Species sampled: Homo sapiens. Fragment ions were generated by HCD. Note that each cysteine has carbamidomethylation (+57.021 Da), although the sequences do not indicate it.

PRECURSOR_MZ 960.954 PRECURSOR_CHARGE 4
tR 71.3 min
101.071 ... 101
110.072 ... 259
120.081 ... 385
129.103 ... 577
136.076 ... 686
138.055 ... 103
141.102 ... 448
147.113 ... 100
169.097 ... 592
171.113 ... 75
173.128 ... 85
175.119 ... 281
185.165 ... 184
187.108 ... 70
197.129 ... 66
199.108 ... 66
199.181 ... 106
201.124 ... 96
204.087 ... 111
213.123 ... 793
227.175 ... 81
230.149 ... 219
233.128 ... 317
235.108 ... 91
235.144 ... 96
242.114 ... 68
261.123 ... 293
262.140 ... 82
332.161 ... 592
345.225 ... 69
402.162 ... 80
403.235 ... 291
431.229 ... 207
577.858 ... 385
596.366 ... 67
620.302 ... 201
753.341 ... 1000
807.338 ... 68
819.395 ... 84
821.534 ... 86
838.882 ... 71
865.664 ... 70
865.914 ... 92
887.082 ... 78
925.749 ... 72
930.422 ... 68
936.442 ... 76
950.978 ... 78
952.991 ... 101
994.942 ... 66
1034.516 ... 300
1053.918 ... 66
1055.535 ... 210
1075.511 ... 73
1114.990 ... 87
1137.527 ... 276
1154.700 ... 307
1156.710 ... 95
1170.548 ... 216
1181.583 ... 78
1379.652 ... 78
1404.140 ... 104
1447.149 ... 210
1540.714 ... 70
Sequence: APYVGMVTKPANEQSQDFSIHNEDFPALPGSSYKD picked at isotope +1 - 0.90
Formula: C170H251N43O57S | Theoretical neutral mass: 3838.7785 Da | Share of listed intensity explained: 55% | Cleavages seen: 9 of 34 | Taxon: Homo sapiens | Measured neutral mass: 3839.787 Da (M+1 peak) | Order not shown by the fragments: A1-P2, G5-K9, P10-I20, H21-D24, P26-L28, P29-Y33, K34-D35
Labelled peaks: y2 = 262.140, y7 = 753.341, y10 = 1034.516, y11 = 1181.583, y15²⁺ = 838.882, y26²⁺ = 1447.149, b2 = 169.097, b3 = 332.161, b4 = 431.229, b24³⁺ = 887.082, y17-NH3²⁺ = 930.422, a2 = 141.102, a4 = 403.235, VT-CO internal = 173.128, VT internal = 201.124, TK internal = 230.149, PY-CO internal = 233.128, FS internal = 235.108, PGS internal = 242.114, PY internal = 261.123, PGSSYK internal = 620.302, imm. Q = 101.071, imm. H = 110.072, imm. F = 120.081, imm. Y = 136.076